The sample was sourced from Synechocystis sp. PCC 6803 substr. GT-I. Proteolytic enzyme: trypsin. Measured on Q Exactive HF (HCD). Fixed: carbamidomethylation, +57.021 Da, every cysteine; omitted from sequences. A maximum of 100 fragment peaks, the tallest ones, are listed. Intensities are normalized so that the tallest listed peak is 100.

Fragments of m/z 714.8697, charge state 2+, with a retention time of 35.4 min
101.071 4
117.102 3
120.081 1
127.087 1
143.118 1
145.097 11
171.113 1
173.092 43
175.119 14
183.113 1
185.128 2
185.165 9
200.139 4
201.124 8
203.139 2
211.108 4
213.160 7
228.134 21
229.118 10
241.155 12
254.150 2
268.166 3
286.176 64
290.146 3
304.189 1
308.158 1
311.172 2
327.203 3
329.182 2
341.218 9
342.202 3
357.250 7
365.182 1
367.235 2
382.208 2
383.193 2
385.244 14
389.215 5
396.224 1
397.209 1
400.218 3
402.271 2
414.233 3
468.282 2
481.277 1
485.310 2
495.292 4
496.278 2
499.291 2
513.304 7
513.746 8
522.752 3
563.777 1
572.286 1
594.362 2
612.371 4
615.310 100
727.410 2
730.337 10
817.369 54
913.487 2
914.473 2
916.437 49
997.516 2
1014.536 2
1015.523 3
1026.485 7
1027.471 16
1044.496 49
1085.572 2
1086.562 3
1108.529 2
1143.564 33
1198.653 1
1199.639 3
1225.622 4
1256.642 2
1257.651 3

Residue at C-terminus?
The residue is arginine (R).

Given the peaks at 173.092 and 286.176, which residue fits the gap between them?
That is a gap of 113.084, so it matches leucine or isoleucine (L/I) (residue mass 113.084).

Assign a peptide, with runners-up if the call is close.
TAIVQVSDPEVDR (confidence 99%)

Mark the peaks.
615.310 = y5 | 286.176 = b3 | 817.369 = y7 | 1044.496 = y9 | 916.437 = y8 | 173.092 = b2 | 1143.564 = y10 | 228.134 = internal-VQ | 1027.471 = y9-NH3 | 175.119 = y1 | 385.244 = b4 | 145.097 = a2 | 229.118 = internal-EV | 730.337 = y6 | 341.218 = internal-IVQ | 185.165 = internal-IV-CO | 513.746 = y9-H2O^2 | 201.124 = internal-EV-CO | 213.160 = internal-IV | 513.304 = b5 | 1026.485 = y9-H2O | 357.250 = a4 | 389.215 = y3 | 101.071 = immonium Q | 612.371 = b6 | 211.108 = internal-EV-H2O | 495.292 = b5-H2O | 200.139 = internal-VQ-CO | 327.203 = internal-VQV | 290.146 = y2 | 414.233 = internal-VQVS | 268.166 = b3-H2O | 1257.651 = y11 isotope | 522.752 = y9^2 | 185.128 = internal-AI | 367.235 = b4-H2O | 485.310 = a5 | 1256.642 = y11 | 594.362 = b6-H2O | 496.278 = b5-NH3 | 563.777 = y10-NH3^2 | 572.286 = y10^2

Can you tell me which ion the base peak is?
It is y5 at m/z 615.310: the last 5 residues (PEVDR), charge 1+.